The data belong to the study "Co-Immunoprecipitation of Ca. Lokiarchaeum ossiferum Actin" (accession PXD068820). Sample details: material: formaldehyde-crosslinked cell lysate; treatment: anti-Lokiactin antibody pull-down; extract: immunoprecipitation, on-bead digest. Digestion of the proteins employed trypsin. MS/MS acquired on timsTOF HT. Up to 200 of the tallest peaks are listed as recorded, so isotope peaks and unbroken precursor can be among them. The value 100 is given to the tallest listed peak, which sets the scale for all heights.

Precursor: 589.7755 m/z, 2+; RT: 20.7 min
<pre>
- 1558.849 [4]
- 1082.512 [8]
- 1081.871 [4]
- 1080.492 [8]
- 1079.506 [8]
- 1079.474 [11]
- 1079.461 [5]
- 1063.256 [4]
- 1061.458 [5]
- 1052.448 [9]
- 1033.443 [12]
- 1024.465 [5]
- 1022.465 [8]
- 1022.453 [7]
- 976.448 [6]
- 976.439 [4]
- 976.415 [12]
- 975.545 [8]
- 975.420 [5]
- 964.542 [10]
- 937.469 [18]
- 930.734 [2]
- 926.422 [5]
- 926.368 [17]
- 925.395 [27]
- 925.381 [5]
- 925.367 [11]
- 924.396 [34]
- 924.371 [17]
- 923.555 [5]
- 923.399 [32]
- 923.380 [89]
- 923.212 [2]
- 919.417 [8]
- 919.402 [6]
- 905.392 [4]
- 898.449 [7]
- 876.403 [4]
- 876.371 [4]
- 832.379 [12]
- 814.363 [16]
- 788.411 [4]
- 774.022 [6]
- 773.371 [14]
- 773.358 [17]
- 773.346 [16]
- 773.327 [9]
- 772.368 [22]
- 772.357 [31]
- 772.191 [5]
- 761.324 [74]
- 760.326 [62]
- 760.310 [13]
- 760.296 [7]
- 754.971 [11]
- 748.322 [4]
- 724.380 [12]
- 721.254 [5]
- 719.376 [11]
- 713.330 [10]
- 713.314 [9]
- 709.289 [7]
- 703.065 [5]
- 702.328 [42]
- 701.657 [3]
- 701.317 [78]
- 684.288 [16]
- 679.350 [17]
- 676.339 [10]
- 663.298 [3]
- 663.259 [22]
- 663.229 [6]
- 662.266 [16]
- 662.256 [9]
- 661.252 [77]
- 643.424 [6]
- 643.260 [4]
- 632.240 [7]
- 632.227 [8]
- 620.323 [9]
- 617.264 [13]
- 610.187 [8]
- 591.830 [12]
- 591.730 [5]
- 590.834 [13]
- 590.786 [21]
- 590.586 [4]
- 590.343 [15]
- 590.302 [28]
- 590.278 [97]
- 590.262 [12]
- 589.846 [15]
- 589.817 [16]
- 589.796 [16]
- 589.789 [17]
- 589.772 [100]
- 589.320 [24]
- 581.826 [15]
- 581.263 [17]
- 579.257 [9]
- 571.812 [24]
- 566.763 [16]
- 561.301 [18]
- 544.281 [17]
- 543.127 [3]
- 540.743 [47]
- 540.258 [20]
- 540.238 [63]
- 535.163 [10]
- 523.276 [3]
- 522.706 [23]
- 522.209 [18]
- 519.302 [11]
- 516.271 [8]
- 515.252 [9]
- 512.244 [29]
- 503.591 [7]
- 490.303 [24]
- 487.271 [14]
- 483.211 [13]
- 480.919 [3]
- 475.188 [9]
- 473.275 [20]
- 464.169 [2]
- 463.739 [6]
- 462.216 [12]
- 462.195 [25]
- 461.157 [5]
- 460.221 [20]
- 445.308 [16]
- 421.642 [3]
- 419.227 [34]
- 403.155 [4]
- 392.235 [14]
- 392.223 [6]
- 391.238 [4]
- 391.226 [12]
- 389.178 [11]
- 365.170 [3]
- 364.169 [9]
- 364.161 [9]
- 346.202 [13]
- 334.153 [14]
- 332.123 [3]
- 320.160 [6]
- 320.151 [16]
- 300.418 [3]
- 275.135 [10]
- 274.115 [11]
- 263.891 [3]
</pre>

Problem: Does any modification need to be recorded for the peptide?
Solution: Yes, report carbamidomethylation on C6 and carbamidomethylation on C8.

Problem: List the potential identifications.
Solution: VGVYVC(cam)HC(cam)GK
Probability correct: 99%
Competing matches: none found

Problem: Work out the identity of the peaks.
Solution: internal GVY (320.160); y3 (364.161); b4 (419.227); y7²⁺ (462.195); y4-H2O (483.211); y9²⁺ (540.238); y9²⁺ M+1 (540.743); parent-NH3²⁺ (581.263); parent²⁺ (589.772); y5 (661.252); y5 M+1 (662.256); y6 (760.326); y7 (923.380); b8 (975.420); y8 (1022.453); y9 (1079.474)

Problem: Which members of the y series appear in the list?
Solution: y3, y5, y6, y7, y8 and y9.

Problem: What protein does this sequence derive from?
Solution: CoB--CoM heterodisulfide reductase iron-sulfur subunit A (NEF87_002030, A0ABY6HQG4), residues 9 to 18.

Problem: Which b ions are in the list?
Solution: b4 and b8.

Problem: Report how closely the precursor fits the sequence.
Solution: Error in ppm: -0.7 (calculated m/z 589.7759).